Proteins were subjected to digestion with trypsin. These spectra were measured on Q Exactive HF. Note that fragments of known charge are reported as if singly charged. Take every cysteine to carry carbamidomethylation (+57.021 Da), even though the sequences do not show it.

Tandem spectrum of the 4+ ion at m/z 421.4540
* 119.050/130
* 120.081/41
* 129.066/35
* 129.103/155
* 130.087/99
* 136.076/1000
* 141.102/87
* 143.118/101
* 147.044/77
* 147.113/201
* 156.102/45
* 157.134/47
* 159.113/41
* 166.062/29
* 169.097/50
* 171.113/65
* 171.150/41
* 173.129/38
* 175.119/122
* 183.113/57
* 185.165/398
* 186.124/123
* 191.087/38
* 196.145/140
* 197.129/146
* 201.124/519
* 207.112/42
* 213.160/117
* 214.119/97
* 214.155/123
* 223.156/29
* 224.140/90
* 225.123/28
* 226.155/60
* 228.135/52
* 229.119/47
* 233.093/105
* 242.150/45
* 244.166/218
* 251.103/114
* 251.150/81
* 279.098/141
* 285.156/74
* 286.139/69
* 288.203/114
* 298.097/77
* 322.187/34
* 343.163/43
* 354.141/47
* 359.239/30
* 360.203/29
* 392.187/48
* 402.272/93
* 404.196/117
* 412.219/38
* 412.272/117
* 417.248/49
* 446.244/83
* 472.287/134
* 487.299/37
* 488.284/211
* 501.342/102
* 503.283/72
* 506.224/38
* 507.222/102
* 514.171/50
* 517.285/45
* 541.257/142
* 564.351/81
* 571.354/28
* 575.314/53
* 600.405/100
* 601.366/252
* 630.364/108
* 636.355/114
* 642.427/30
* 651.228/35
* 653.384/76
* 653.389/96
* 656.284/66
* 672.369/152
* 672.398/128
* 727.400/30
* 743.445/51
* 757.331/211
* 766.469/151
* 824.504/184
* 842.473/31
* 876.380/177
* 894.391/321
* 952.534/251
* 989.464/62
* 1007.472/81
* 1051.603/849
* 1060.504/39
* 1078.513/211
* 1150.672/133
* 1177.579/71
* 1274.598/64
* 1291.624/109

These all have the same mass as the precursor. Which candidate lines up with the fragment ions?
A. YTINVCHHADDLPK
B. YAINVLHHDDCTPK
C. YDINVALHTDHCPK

Choice C, YDINVALHTDHCPK. b and y ions matched: 2 for A, 2 for B and 13 for C.

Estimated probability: 99%
Peak labels:
136.076	imm Y
894.391	y7
244.166	y2
757.331	y6
1078.513	y9
147.113	y1
876.380	y7-H2O
129.103	y1-H2O
541.257	y4
279.098	b2
404.196	y3
251.103	a2
1291.624	y11
130.087	y1-NH3
1007.472	y8
285.156	int(NVA)
1177.579	y10
656.284	y5
1274.598	y11-NH3
989.464	y8-H2O
226.155	y2-H2O
514.171	int(TDHC)
354.141	int(HTD)
343.163	int(DIN)
1060.504	y9-H2O
506.224	b4
322.187	int(ALH)